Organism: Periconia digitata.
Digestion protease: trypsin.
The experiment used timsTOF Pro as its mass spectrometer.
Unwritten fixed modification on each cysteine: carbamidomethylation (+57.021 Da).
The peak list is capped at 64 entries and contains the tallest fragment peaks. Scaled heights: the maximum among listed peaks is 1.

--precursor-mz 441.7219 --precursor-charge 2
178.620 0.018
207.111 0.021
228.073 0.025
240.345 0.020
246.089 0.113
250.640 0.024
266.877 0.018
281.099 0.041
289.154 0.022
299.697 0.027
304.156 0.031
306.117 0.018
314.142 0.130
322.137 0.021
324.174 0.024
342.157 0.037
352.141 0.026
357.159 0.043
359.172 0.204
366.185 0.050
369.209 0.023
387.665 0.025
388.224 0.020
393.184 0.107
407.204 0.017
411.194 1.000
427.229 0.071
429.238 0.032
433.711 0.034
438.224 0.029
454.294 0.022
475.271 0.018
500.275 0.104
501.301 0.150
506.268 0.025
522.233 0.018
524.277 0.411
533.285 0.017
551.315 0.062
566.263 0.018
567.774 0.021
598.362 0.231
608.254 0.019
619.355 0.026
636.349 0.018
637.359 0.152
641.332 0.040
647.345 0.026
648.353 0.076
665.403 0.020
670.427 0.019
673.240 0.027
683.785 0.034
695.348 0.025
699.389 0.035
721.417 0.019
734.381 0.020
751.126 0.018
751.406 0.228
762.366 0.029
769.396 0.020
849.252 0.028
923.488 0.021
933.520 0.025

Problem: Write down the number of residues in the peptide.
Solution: It contains 8 residues.

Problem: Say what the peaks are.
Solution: 314.142 = y3 +TGH; 411.194 = y4 +P; 524.277 = y5 +L; 637.359 = y6 +L; 751.406 = y7 +N; 246.089 = b2 +MN; 359.172 = b3 +L; 393.184 = y4-H2O; 506.268 = y5-H2O; 619.355 = y6-H2O; 734.381 = y7-NH3; 369.209 = int. LPTG

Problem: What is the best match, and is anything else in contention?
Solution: MNLLPTGH, 99%

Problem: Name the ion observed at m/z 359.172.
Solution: The annotation at m/z 359.172 is b3, which stands for the first 3 residues (MNL), charge 1+.

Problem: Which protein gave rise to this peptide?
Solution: Peptide transporter PTR2-A (PDIGIT_LOCUS1257, A0A9W4U4Y9), residues 592 to 599.

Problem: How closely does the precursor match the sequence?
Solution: Calc. m/z 441.7287, error -15.5 ppm.

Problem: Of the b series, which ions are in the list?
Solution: b2 and b3.